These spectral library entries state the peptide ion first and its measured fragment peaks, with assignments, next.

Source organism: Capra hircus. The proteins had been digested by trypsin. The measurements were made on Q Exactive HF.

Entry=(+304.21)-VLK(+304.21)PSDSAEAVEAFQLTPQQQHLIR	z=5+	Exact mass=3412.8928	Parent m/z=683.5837
#m/z,norm. int. %,ion
101.071,22,imm. Q
102.055,30,imm. E
110.071,24,imm. H
136.076,8,
139.085,6,
141.094,15,
143.118,7,internal AV-CO
145.100,10,
147.109,22,
149.116,11,
153.108,5,
159.105,8,
163.112,7,
165.102,12,
171.081,7,
171.112,10,internal AV
173.092,8,internal AE-CO
175.119,23,y_1
191.119,6,internal AF-CO
197.129,6,internal LT-H2O
198.124,5,internal PQ-CO
201.087,13,internal AE
201.182,18,
203.183,21,
205.191,14,
214.156,9,internal QL-CO
215.138,8,internal LT
219.113,6,internal AF
219.192,22,
221.171,5,
221.193,25,
223.202,10,
226.119,11,internal PQ
227.431,8,
229.118,13,internal VE
242.150,6,internal QL
259.110,6,
276.135,19,internal FQ
282.109,6,
288.205,9,y_2
300.155,8,internal EAV
305.209,21,
323.219,9,
326.176,5,
340.529,7,y_8(3+)
343.196,5,internal QLT
347.173,8,internal AFQ
365.184,5,
369.143,10,
389.221,9,y_6-NH3(2+)
401.290,10,y_3
404.275,36,b_1
451.316,22,
452.762,10,
453.253,10,y_7-NH3(2+)
475.331,100,b_3(2+)
492.773,6,
501.282,6,
508.330,6,
510.290,50,y_8(2+)
517.361,15,b_2
522.189,5,
529.359,6,
538.349,12,y_4
559.242,7,
560.813,15,y_9(2+)
587.227,11,internal PSDSAE
624.887,34,b_6(2+)
658.271,7,
665.442,6,
666.404,15,y_5
668.402,13,b_7(2+)
672.380,7,y_11-H2O(2+)
672.877,13,y_11-NH3(2+)
689.920,14,
703.923,22,b_8(2+)
754.447,12,
754.931,7,y_12(2+)
767.944,11,
768.444,87,b_9(2+)
769.432,6,
790.465,8,
794.464,17,y_6
803.465,7,
803.956,66,b_10(2+)
845.471,5,
853.495,18,b_11(2+)
918.016,13,b_12(2+)
918.521,17,b_12(2+) M+1
922.521,10,y_7
923.538,5,
949.656,12,b_3
1019.576,83,y_8
1021.571,8,
1076.592,9,
1102.632,6,y_9-H2O
1120.622,20,y_9
1233.710,13,y_10
1302.697,6,
2886.449,10,
Confidence: very high

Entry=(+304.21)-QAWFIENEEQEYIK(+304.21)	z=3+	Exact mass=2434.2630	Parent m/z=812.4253
#m/z,norm. int. %,ion
100.988,5,
101.071,19,imm. Q
102.055,39,imm. E
107.859,5,
110.071,7,
128.567,5,
129.066,16,
130.066,9,
136.076,39,imm. Y
139.087,11,
141.093,17,
143.107,6,
145.101,19,
147.110,27,
149.117,12,
159.091,28,imm. W
163.112,10,
171.343,7,
171.499,6,
181.063,9,
201.181,43,
203.184,41,
205.191,21,
209.056,8,
212.102,8,
213.087,6,
216.099,8,
219.191,25,
221.194,30,
223.200,14,
226.083,21,
227.410,18,
227.441,10,
230.115,7,
230.481,5,
233.133,6,
233.165,14,internal FI-CO
240.099,24,
241.081,26,
243.135,12,
244.092,27,internal EN
249.162,8,
258.109,20,
259.095,7,
261.160,7,internal FI
305.207,25,
310.107,7,
331.698,6,
338.098,9,
345.696,15,
355.125,11,internal ENE-H2O
369.141,9,
373.135,19,internal ENE
405.272,6,a_1
433.268,91,b_1
451.314,97,y_1
476.310,7,a_2
504.303,100,b_2
564.398,54,y_2
628.494,5,
646.401,12,
661.838,9,
662.391,28,a_3
690.383,78,b_3
708.388,7,
727.457,25,y_3
809.456,19,a_4
837.250,7,
837.452,91,b_4
839.449,8,
856.504,7,y_4
922.537,7,a_5
950.533,40,b_5
967.536,5,y_5-NH3
1079.583,26,b_6
1193.633,10,
1532.584,6,
Confidence: very high

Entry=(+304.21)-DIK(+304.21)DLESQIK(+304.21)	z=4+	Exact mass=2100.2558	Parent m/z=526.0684
#m/z,norm. int. %,ion
101.071,11,imm. Q
102.055,13,imm. E
104.053,7,
105.066,6,
110.072,3,
129.066,2,
129.102,5,
130.065,2,
130.086,5,
136.076,6,
139.086,8,
141.091,8,
141.104,4,
143.107,2,
145.101,8,
147.109,15,
149.117,8,
153.108,21,
157.097,3,
159.090,9,
159.101,2,
159.106,3,
163.112,2,
165.118,2,
170.061,2,
181.061,4,
183.114,2,
186.104,2,
197.129,3,
198.087,3,
199.072,4,
201.123,11,
201.183,29,
203.183,23,
205.190,16,
211.108,3,
213.114,2,
215.120,3,
216.098,9,
219.193,23,
221.194,17,
223.201,12,
226.161,2,y_1(2+)
229.119,4,
233.132,2,
243.135,2,
270.124,2,
284.162,2,
305.209,14,cleaved tag
323.221,2,
337.726,3,
360.885,5,
369.258,3,
388.281,3,
388.726,2,
420.236,54,b_1
433.289,3,
450.314,3,
451.314,68,y_1
461.301,4,
469.313,3,
483.314,19,b_3(2+)
504.833,2,
505.324,3,a_2
508.343,2,
512.329,2,
512.808,2,
532.338,2,
533.319,9,b_2
534.331,2,
540.326,6,
540.825,100,b_4(2+)
548.333,5,
550.345,6,
564.400,18,y_2
577.330,3,
583.369,3,
597.367,19,b_5(2+)
623.353,2,
637.393,4,
639.339,2,
647.890,4,
661.419,7,
661.888,11,b_6(2+)
675.429,4,y_3-NH3
695.289,11,
696.280,2,
696.405,4,b_7-H2O(2+)
705.408,3,b_7(2+)
769.432,2,b_8(2+)
776.439,12,
779.489,2,y_4
808.379,3,
859.463,2,
862.465,3,
889.517,3,
932.536,2,
938.543,3,
940.564,2,
1018.570,3,
Confidence: very high

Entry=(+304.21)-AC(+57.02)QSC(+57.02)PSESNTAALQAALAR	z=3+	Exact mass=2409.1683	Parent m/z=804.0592
#m/z,norm. int. %,ion
101.071,23,imm. Q
102.055,13,imm. E
105.066,8,
110.071,12,
133.043,54,imm. C(cam)
139.086,12,
141.092,9,
141.104,7,
145.100,16,
147.108,13,
155.081,8,internal TA-H2O
157.097,29,internal PS-CO
157.134,8,
158.093,9,y_1-NH3
159.104,6,
167.082,28,internal PS-H2O
171.077,17,
171.248,8,
171.345,8,
173.093,10,internal TA
175.119,63,y_1
176.055,7,
180.434,6,
185.092,24,internal PS
198.087,17,internal QS-H2O
199.071,15,
200.103,10,internal QA
201.181,19,
203.185,10,
205.190,10,
216.099,23,internal QS
219.194,11,
227.430,13,
229.130,17,y_2-NH3
242.150,11,internal LQ
244.129,7,internal TAA
246.156,23,y_2
256.168,10,internal AAL
268.642,13,
277.156,12,
285.120,12,internal SNT-H2O
286.103,8,
289.096,11,internal C(+57.02)Q
296.124,24,internal PSE-H2O
303.128,8,internal SNT
305.209,16,
314.136,17,internal PSE
323.222,7,
332.671,15,
339.202,6,
342.214,7,y_3-NH3
358.119,8,
359.240,21,y_3
367.183,27,
375.244,8,
375.697,13,
376.185,12,
376.244,100,b_1
383.154,8,
384.222,12,internal AALQ
401.169,15,internal PSES
401.691,12,
430.278,31,y_4
445.270,14,
455.259,10,
501.315,44,y_5
508.281,11,a_2
515.200,9,
536.274,55,b_2
553.298,14,
573.330,15,
598.248,13,
612.344,19,y_6-NH3
629.373,58,y_6
636.336,14,a_3
664.335,62,b_3
723.366,18,
733.357,35,b_4-H2O
742.451,66,y_7
751.368,47,b_4
754.822,13,
789.950,8,
802.372,10,
813.494,99,y_8
820.389,28,
883.406,53,a_5
884.538,76,y_9
893.390,25,b_5-H2O
911.397,99,b_5
985.581,30,y_10
986.569,11,
1077.448,10,
1082.609,13,y_11-NH3
1099.630,17,y_11
1169.637,16,y_12-NH3
1186.657,30,y_12
1187.637,8,
1224.523,25,b_8
1315.715,9,y_13
1499.795,14,y_15
Confidence: very high

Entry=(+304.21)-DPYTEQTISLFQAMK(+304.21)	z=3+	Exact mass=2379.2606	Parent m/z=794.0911
#m/z,norm. int. %,ion
101.071,12,imm. Q
102.055,8,imm. E
104.053,3,imm. M
110.071,5,
129.066,2,
129.103,3,
134.093,3,
136.076,10,imm. Y
139.087,4,
141.104,3,
143.107,3,
145.101,9,
147.109,7,
149.117,3,
155.082,2,
159.104,2,
163.111,3,
165.103,5,
165.118,3,
171.378,3,
173.129,5,internal IS-CO
175.119,2,
183.113,3,internal IS-H2O
187.145,6,
191.106,3,
195.077,3,
200.103,3,internal QA
201.124,7,internal IS
201.182,21,
203.184,8,
205.190,7,
212.103,9,internal QT-H2O
213.088,6,internal TE-H2O
219.192,14,
221.195,5,
223.202,6,
227.423,9,
230.114,5,internal QT
231.098,4,internal TE
233.130,6,
233.164,3,
240.098,4,
258.111,3,
276.135,11,internal FQ
280.167,2,
284.161,6,
304.168,2,
305.208,8,
323.135,3,
341.145,3,internal TEQ-H2O
344.160,5,internal PYT-H2O
347.171,2,internal FQA
359.158,4,internal TEQ
362.173,2,internal PYT
382.203,6,
382.711,3,y_4-NH3(2+)
391.203,5,
412.220,2,
418.294,3,
419.234,3,
420.236,100,b_1
442.191,2,
446.720,6,
451.315,27,y_1
455.723,3,
473.199,3,
491.216,3,internal PYTE
517.294,9,b_2
561.271,6,
570.283,9,
582.356,24,y_2
619.273,3,internal PYTEQ
643.815,3,
652.355,10,a_3
652.831,3,
653.394,22,y_3
680.353,24,b_3
702.313,4,
720.308,2,
737.381,3,
763.388,12,b_4-H2O
764.422,8,y_4-NH3
781.407,17,b_4
782.421,6,
882.449,3,a_5
892.430,5,b_5-H2O
893.453,3,
910.442,18,b_5
927.471,2,
928.521,8,y_5
1010.515,3,
1038.504,15,b_6
1095.527,3,
1121.540,15,b_7-H2O
1121.829,2,
1122.525,8,b_7-NH3
1128.636,3,y_7
1129.609,3,
1139.556,7,b_7
1321.654,6,b_9-H2O
Confidence: very high

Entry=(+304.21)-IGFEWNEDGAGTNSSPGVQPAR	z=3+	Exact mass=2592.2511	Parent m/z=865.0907
#m/z,norm. int. %,ion
101.071,4,imm. Q
102.055,11,imm. E
129.066,6,internal GA
130.065,18,
131.081,4,internal GT-CO
132.081,3,
139.086,4,
141.066,4,internal GT-H2O
141.091,7,
141.103,4,internal PA-CO
143.107,4,
145.100,10,
147.109,13,
149.117,4,
155.081,16,internal PG
157.061,3,
157.096,5,internal GV
158.093,5,y_1-NH3
159.076,5,internal GT
159.091,37,imm. W
169.097,5,internal PA
173.056,5,internal DG
175.119,27,y_1
177.102,3,internal GF-CO
184.072,4,internal NS-H2O
186.124,3,
187.086,3,
198.088,4,internal TN-H2O
199.071,3,
201.182,8,
202.081,7,internal NS
203.184,6,
205.097,5,internal GF
208.108,3,
216.097,7,internal TN
219.192,8,
221.194,4,
226.082,6,internal NE-H2O
226.155,5,
227.065,5,
229.130,6,y_2-NH3
242.114,4,internal SPG
244.093,10,internal NE
254.150,12,internal PGV
255.109,4,
271.176,4,
283.179,4,
284.102,5,
298.119,5,
301.128,5,internal WN
304.224,5,
305.208,16,
326.183,16,y_3-NH3
334.140,3,internal GFE
343.209,52,y_3
354.214,3,
362.709,13,y_7(2+)
382.209,18,internal PGVQ
384.153,3,
390.298,9,a_1
412.151,3,
416.141,3,internal NEDG
418.293,63,b_1
430.175,4,internal EWN
436.230,3,
453.256,7,y_4-H2O
454.243,9,y_4-NH3
469.248,3,
471.267,24,y_4
475.315,31,b_2
570.335,6,y_5
590.798,5,
594.387,14,a_3
622.382,30,b_3
627.357,19,y_6
707.385,10,y_7-NH3
723.432,12,a_4
724.410,100,y_7
750.427,3,
751.425,65,b_4
811.442,26,y_8
898.474,25,y_9
909.509,9,a_5
937.506,15,b_5
995.491,5,y_10-NH3
1012.518,23,y_10
1051.546,13,b_6
1113.570,7,y_11
1114.555,4,
1135.554,3,
1152.585,5,y_12-H2O
1153.564,7,y_12-NH3
1170.589,20,y_12
1180.596,5,b_7
1280.621,3,y_14-H2O
1281.627,3,y_14-NH3
1295.617,6,b_8
1298.639,6,y_14
1352.640,4,b_9
1353.660,4,
Confidence: very high